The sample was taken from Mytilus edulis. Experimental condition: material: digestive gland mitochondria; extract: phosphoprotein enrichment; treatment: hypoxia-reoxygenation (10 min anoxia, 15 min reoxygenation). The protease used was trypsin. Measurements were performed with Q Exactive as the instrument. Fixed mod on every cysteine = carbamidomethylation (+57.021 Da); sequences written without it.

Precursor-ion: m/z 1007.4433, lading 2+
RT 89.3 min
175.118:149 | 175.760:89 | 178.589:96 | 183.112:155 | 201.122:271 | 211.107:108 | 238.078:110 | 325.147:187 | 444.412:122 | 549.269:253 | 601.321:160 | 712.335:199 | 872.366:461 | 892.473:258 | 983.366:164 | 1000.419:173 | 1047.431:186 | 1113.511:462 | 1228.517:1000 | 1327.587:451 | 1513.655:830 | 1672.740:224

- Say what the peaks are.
  549.269 [y4], 712.335 [y5 +Y], 872.366 [y6 +C], 1000.419 [y7 +Q], 1113.511 [y8 +L], 1228.517 [y9 +D], 1327.587 [y10 +V], 1513.655 [y12 +GE], 211.107 [b2-H2O], 325.147 [b3-H2O], 201.122 [a2]

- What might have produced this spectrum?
  EVNGTGEVDLQCYCLEK
Conf.: confident
Alternative assignments: none

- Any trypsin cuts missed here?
  Zero.